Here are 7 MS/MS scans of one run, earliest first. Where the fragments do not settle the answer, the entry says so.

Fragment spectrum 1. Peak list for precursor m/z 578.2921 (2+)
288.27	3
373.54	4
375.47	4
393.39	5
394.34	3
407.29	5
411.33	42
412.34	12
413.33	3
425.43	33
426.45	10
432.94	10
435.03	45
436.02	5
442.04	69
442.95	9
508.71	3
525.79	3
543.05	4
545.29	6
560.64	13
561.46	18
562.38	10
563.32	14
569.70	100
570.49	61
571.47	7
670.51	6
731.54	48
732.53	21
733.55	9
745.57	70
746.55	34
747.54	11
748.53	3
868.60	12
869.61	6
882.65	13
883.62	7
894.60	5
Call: C[Propionamide]LHPC[Carbamidomethyl]VISR
Conf.: 0.35
Other contenders: n/a
Ion assignments: y3 (375.47); y6 (731.54); y7 (868.60); y7 2+ (435.03); b2 (288.27); b3 (425.43); b7 (894.60); b3-H2O (407.29); parent-H2O 2+ (569.70); b3 isotope (426.45); y6 isotope (732.53); y7 isotope (869.61)

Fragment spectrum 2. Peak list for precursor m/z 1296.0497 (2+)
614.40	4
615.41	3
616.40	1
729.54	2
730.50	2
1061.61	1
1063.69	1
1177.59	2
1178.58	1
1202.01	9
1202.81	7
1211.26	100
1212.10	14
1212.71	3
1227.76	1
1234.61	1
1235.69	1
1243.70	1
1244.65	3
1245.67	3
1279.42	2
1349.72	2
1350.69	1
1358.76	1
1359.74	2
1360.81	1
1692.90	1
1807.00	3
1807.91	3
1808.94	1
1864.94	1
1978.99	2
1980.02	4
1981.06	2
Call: unknown

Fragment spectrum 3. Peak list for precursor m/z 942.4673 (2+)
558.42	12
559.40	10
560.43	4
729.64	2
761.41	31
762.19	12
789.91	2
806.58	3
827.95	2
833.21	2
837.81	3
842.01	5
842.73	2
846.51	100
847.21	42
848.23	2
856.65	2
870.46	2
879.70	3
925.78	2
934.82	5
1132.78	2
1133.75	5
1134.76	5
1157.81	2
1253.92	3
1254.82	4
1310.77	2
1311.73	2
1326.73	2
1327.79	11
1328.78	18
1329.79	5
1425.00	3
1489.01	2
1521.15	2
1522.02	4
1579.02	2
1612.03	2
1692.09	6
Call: unidentified

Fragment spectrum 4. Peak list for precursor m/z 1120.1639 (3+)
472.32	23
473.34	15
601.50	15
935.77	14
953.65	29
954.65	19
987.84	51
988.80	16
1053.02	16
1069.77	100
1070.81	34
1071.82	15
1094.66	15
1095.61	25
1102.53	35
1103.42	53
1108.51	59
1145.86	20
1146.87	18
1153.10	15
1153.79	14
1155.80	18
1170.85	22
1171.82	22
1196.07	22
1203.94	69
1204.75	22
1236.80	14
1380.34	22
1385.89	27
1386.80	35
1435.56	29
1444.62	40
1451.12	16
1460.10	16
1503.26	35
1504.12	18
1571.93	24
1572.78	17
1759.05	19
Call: GPAESPDEGITTTEGEGEC[Propionamide]EQTPEELEPVEK
Conf.: 0.35
Other contenders: n/a
Ion assignments: y5 (601.50); y9 (1069.77); y10 (1170.85); y17 2+ (987.84); y19 2+ (1102.53); y20 2+ (1153.10); y21 2+ (1203.94); b10 (953.65); b12 (1155.80); b14 (1385.89); b16 (1571.93); b22 2+ (1145.86); b27-H2O 2+ (1435.56); y9 isotope (1070.81); b16 isotope (1572.78)

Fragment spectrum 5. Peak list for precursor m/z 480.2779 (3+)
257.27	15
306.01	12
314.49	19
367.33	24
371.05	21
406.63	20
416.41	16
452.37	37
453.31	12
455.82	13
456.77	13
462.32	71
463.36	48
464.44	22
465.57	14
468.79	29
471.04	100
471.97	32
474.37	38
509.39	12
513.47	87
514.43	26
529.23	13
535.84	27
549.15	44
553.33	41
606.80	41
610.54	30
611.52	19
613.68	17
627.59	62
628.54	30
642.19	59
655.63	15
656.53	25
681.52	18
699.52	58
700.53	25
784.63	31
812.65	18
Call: [Formyl]-KGEWVALNPLRK
Conf.: 0.75
Other contenders: n/a
Ion assignments: y3 (416.41); y4 (513.47); y5 (627.59); y5 2+ (314.49); y6 2+ (371.05); y7 2+ (406.63); y9 2+ (549.15); y10 2+ (613.68); y11 2+ (642.19); b4 (529.23); b6 (699.52); b7 (812.65); b6-H2O (681.52); y5-NH3 or b5-H2O (610.54); parent-H2O 3+ (474.37); y4 isotope (514.43); b6 isotope (700.53)

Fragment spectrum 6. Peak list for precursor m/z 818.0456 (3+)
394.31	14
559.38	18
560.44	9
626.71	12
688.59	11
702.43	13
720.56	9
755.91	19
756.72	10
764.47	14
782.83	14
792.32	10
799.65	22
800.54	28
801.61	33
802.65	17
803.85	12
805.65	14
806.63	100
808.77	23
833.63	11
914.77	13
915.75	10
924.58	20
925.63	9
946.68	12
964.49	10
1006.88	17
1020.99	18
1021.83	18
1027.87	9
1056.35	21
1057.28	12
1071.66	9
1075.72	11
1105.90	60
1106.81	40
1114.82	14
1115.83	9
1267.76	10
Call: QIVVDKYYQEN[Deamidated]FC[Carbamidomethyl]EQIC[Carbamidomethyl]SK
Conf.: 0.45
Other contenders: QIVVDKYYQ[Deamidated]ENFC[Carbamidomethyl]EQIC[Carbamidomethyl]SK, probability 0.40
Ion assignments (top candidate): y3 (394.31); y6 (764.47); y7 (924.58); y8 (1071.66); y15 2+ (1006.88); y16 2+ (1056.35); y17 2+ (1105.90); b15-H2O 2+ (964.49); y7 isotope (925.63)

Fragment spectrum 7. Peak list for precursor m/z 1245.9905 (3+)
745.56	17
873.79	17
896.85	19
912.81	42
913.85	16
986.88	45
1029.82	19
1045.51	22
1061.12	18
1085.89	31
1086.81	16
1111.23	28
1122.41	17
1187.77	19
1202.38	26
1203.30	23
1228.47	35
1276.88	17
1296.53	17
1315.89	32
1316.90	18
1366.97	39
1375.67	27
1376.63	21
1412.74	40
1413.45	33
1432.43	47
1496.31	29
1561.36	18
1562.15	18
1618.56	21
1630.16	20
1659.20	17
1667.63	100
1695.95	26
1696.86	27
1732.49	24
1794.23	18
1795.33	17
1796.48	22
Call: VVEREEAVPEASPVTQ[Deamidated]AGASVITVETVIQENVGAQK
Conf.: 0.35
Other contenders: VVEREEAVPEASPVTQAGASVITVETVIQENVGAQK picked at isotope +1, probability 0.10; VVEREEAVPEASPVTQAGASVITVETVIQ[Deamidated]ENVGAQK, probability 0.05
Ion assignments (top candidate): y7 (745.56); y8 (873.79); y9 (986.88); y10 (1085.89); y12 (1315.89); y28 2+ (1412.74); b8 (912.81); b17 (1794.23); b22 2+ (1111.23); b28 2+ (1432.43); b32 2+ (1667.63); b24-H2O 2+ (1202.38); b27-H2O 2+ (1366.97); b33 2+ or y33-H2O 2+ (1695.95); b8 isotope (913.85); y10 isotope (1086.81); y12 isotope (1316.90); b17 isotope (1795.33)

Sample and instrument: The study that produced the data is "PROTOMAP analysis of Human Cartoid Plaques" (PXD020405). This one is from Homo sapiens. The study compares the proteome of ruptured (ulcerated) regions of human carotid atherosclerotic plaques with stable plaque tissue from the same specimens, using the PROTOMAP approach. Proteolysis was carried out with trypsin. For these spectra the fragmentation method was CID. Fragments were measured at unit resolution, so match them within 0.5 m/z.